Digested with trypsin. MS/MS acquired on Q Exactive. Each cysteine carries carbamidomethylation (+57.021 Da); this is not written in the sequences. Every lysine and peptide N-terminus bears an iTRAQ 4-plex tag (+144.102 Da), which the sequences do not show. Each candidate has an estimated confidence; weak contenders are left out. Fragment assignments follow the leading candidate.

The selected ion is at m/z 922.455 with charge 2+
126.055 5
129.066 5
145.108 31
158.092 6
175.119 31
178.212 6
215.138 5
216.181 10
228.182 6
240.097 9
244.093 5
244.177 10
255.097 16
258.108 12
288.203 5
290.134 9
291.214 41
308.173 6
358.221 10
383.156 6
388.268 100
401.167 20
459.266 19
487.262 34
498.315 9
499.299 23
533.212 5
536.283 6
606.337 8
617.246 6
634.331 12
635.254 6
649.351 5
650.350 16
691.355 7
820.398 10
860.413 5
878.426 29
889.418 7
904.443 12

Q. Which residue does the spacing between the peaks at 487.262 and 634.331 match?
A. Peak-to-peak difference 147.069; matches phenylalanine (F), residue mass 147.068.

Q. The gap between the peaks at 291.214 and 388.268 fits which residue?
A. Observed difference: 97.054. Matching residue: proline (P). Residue mass: 97.053.

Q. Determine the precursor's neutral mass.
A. The value is 1842.895 Da, the product of (m/z − 1.00728) and 2.

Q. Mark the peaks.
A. 388.268 y2, 291.214 y1, 487.262 b3, 145.108 tag ion, 499.299 y3-NH3, 459.266 a3, 634.331 b4, 258.108 int. EQ, 358.221 b2, 244.177 b1, 216.181 a1, 820.398 b6, 240.097 int. EQ-H2O, 498.315 y3-H2O, 606.337 a4, 691.355 b5, 889.418 b7-H2O, 244.093 int. NE

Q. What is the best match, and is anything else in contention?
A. VNEFGESYEEQPK
Certainty: 99%

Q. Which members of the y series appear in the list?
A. y1 and y2.

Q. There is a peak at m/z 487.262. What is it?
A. Peak m/z 487.262 -> b3: the first 3 residues (VNE), charge 1+.

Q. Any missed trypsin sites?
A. Zero missed sites.

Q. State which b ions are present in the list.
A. b1, b2, b3, b4, b5 and b6.